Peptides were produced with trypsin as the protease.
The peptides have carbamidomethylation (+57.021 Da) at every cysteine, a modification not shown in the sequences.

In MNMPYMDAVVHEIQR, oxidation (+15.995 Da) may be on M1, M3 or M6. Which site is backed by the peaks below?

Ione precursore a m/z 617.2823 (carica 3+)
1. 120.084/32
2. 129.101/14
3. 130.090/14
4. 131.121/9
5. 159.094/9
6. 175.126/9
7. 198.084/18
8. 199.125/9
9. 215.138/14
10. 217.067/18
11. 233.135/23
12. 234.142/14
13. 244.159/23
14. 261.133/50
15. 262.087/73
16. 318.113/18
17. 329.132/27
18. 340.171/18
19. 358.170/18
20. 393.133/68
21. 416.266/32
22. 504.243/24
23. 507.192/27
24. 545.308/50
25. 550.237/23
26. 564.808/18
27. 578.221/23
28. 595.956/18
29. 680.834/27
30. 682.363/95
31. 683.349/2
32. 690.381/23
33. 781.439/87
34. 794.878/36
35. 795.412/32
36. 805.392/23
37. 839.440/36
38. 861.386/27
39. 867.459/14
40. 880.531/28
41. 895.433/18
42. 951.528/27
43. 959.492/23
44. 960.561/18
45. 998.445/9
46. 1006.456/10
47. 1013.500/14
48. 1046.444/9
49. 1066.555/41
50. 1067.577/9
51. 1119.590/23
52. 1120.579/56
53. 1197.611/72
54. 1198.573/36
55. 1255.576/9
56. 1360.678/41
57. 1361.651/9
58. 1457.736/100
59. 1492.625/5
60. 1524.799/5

Take b2 at 262.087 and y13(2+) at 794.878: this evidence fits M1 and not M3. Judged by b2 at 262.087, y10 at 1197.611 and y12 at 1457.736, the fit is to M1 and not to M6. Site: M1. Peptide: M(+15.99)NMPYMDAVVHEIQR.

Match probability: 99%
Explained peaks: 1457.736 y12, 682.363 y5, 781.439 y6, 262.087 b2, 1197.611 y10, 393.133 b3, 545.308 y4, 1066.555 y9, 1360.678 y11, 794.878 y13(2+), 416.266 y3, 507.192 PYMD internal, 951.528 y8, 329.132 b3-64, 680.834 y11(2+), 318.113 MDA internal, 595.956 precursor-64(3+)